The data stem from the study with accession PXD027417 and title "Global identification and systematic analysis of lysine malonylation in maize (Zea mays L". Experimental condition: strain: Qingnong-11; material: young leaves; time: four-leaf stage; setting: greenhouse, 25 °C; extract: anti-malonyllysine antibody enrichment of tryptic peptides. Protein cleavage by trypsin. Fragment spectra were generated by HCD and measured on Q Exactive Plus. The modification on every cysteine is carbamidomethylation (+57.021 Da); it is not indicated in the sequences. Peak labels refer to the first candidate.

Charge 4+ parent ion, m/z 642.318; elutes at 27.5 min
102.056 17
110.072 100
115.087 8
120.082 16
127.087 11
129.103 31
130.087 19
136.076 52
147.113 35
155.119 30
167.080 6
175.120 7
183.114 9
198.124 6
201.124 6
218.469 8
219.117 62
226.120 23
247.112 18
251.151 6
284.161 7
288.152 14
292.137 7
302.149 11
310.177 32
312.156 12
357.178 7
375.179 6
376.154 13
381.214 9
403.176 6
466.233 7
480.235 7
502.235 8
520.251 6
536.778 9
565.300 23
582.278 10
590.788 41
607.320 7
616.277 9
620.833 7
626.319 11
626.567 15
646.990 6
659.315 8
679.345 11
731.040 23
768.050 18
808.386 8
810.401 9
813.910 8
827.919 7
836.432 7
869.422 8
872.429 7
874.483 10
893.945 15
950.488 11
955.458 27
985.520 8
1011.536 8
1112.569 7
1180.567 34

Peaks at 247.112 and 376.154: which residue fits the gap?
Peak-to-peak difference 129.042; matches glutamate (E), residue mass 129.043.

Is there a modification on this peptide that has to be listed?
Yes. Modification list: oxidation on M1.

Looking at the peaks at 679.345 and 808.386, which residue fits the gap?
Gap of 129.041 observed, consistent with residue mass 129.043 for glutamate (E).

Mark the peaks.
mz,ion
102.056,imm. E
110.072,imm. H
120.082,imm. F
129.103,y1-H2O+
130.087,y1-NH3+
136.076,imm. Y
147.113,y1+
183.114,b2-CH4SO+
198.124,PQ-CO internal
219.117,a2+
226.120,PQ internal
247.112,b2+
251.151,HL internal
292.137,PGH internal
310.177,y2+
312.156,b3-CH4SO+
357.178,LDQ internal
376.154,b3+
381.214,y3+
466.233,b5-CH4SO+
502.235,PQFE internal
520.251,PGHLD internal
565.300,y5+
582.278,y10-NH3++
590.788,y10++
616.277,PQFEN internal
626.319,prec-CH4SO++++
626.567,prec-CH4SO++++ 13C
659.315,y11++
679.345,y6+
731.040,y19+++
808.386,y7+
827.919,y14-NH3++
836.432,y14++
893.945,y15++
950.488,y16++
955.458,y8+
1180.567,y10+

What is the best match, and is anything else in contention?
- M[Oxidation]VEPGHLDQLLHPQFENPSAYK (99%)